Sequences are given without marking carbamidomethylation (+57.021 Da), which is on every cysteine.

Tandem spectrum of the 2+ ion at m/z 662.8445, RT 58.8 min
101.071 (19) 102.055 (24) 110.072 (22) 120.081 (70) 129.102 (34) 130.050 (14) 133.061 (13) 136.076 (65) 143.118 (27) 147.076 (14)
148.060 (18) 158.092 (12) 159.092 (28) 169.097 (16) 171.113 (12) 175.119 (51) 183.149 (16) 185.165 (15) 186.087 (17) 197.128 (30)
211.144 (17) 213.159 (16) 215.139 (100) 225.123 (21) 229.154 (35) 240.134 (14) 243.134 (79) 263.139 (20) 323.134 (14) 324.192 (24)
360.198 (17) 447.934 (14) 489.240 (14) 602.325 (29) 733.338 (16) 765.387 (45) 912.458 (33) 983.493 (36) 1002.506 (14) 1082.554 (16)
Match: ELVAFYLENAR
P(correct): 90%
Share of listed intensity explained: 66% | From protein: LL-diaminopimelate aminotransferase (dapL, Q31PY6) | Position in protein: 316-326 | Order not fixed by the main ion series: E1-L2, N9-A10
Explained peaks:
101.071 (19)[?] 102.055 (24)[a1] 110.072 (22)[?] 120.081 (70)[F immonium] 129.102 (34)[?] 130.050 (14)[?] 133.061 (13)[?] 136.076 (65)[Y immonium] 143.118 (27)[internal VA-CO] 147.076 (14)[?]
148.060 (18)[?] 158.092 (12)[y1-NH3] 159.092 (28)[?] 169.097 (16)[?] 171.113 (12)[internal VA] 175.119 (51)[y1] 183.149 (16)[?] 185.165 (15)[internal LV-CO] 186.087 (17)[internal NA] 197.128 (30)[?]
211.144 (17)[?] 213.159 (16)[internal LV] 215.139 (100)[a2] 225.123 (21)[b2-H2O] 229.154 (35)[?] 240.134 (14)[?] 243.134 (79)[b2] 263.139 (20)[?] 323.134 (14)[?] 324.192 (24)[b3-H2O]
360.198 (17)[y3] 447.934 (14)[?] 489.240 (14)[y4] 602.325 (29)[y5] 733.338 (16)[?] 765.387 (45)[y6] 912.458 (33)[y7] 983.493 (36)[y8] 1002.506 (14)[?] 1082.554 (16)[y9]

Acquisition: The material is from Synechococcus elongatus PCC 7942 = FACHB-805. Isolated thylakoid membranes digested in-solution with trypsin (Rapigest, ammonium bicarbonate), C18 StageTip desalting; nanoLC-MS/MS on a Q Exactive in data-dependent top-10 mode; label-free quantification in Progenesis QI. Conditions of this sample: strain: PCC 7942; material: isolated thylakoid membranes; genotype: wild type; medium: BG11; treatment: growth light (40 µmol photons m-2 s-1); time: 14 days. Protein cleavage by trypsin. Data were collected on Q Exactive.